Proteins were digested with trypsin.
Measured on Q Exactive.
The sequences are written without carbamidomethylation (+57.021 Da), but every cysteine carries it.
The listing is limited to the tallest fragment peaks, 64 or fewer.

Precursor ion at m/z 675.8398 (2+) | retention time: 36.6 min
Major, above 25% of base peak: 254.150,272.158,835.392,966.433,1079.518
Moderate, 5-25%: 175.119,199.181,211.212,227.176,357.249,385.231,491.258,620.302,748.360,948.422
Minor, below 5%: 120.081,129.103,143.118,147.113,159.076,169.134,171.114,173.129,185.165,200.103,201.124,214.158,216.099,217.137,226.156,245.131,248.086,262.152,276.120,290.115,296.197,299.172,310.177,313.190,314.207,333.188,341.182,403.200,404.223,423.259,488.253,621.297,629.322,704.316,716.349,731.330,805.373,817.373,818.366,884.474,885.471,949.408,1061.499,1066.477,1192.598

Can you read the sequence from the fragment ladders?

A neutral mass of 1349.665 Da follows from the precursor at m/z 675.8398 with charge 2+.

From the C-terminus, the y series, with water plus one proton (19.018) as its origin:
y1 175.119: +156.101 = R
y2 262.152: +87.033 = S
y3 333.188: +71.036 = A
y4 404.223: +71.035 = A
y5 491.258: +87.035 = S
y6 620.302: +129.044 = E
y7 748.360: +128.058 = Q
y8 835.392: +87.032 = S
y9 966.433: +131.041 = M
y10 1079.518: +113.085 = L/I
y11 1192.598: +113.080 = L/I
Whole peptide (MH+) minus the last y ion: 158.07 = possibly A + S, or G + T (order not shown)

Here is the b series, read from the N-terminus and starting from a proton (1.007):
b2 159.076: +158.069 = possibly A + S, or G + T (order not shown)
b3 272.158: +113.082 = L/I

Sequence with mass gaps: (158.069 Da)LLMSQESAASR. L is written for L/I.

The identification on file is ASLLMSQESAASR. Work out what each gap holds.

AS accounts for the 158.069 gap (calc. 158.069).
Calculated mass 1349.661 Da; observed 1349.665 Da.

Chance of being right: 99%
Annotated peaks: 159.076 b2, 173.129 int. SL-CO, 175.119 y1, 199.181 int. LL-CO, 201.124 int. SL, 216.099 int. SQ, 217.137 int. LM-CO, 227.176 int. LL, 245.131 int. LM, 254.150 b3-H2O, 262.152 y2, 272.158 b3, 296.197 int. SLL-H2O, 314.207 int. SLL, 333.188 y3, 404.223 y4, 491.258 y5, 620.302 y6, 731.330 y7-NH3, 748.360 y7, 818.366 y8-NH3, 835.392 y8, 948.422 y9-H2O, 949.408 y9-NH3, 966.433 y9, 1061.499 y10-H2O, 1079.518 y10, 1192.598 y11